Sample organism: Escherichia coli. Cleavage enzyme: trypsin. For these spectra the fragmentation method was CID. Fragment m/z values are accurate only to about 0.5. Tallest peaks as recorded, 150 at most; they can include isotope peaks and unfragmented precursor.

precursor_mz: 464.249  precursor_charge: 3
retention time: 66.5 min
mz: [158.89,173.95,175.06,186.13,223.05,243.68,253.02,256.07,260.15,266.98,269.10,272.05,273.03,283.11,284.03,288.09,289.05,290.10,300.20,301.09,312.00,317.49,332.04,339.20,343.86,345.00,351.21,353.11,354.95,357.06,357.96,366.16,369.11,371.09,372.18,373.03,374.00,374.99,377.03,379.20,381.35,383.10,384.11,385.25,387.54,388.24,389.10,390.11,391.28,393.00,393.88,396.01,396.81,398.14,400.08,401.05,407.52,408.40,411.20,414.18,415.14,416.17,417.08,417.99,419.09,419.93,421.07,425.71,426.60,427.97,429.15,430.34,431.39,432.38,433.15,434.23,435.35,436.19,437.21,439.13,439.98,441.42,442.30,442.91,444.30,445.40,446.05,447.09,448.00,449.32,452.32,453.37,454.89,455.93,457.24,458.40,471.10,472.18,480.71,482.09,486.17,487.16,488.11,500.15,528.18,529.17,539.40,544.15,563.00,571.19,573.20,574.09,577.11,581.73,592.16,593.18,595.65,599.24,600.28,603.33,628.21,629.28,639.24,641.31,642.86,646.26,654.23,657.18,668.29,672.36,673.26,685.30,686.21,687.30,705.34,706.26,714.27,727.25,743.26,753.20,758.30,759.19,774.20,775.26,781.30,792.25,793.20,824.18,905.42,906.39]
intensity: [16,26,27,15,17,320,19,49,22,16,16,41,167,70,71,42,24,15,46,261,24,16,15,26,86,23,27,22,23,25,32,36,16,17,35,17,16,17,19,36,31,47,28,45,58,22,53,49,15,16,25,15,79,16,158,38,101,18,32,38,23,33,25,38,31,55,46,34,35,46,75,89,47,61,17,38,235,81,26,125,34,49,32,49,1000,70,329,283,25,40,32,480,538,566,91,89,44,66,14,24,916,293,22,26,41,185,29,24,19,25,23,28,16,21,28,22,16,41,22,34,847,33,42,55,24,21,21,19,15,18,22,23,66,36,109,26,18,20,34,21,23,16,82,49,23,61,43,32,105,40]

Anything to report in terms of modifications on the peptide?
No modifications to list.

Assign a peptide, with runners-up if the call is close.
KNDFSISLPVDR
Match confidence: 99%

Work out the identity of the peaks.
ion	m/z
y_1	175.06
y_4^2+	243.68
y_2-NH3	273.03
y_6^2+	343.86
y_3	389.10
y_7^2+	400.08
b_8^2+	453.37
y_4	486.17
b_5	592.16
y_5	599.24
b_6	705.34
b_6 isotope	706.26
b_8	905.42
b_8 isotope	906.39

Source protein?
Chromosome partition protein MukF (mukF, Q8XDG2), residues 17 to 28.

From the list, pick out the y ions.
y1, y3, y4, y5, y6 and y7.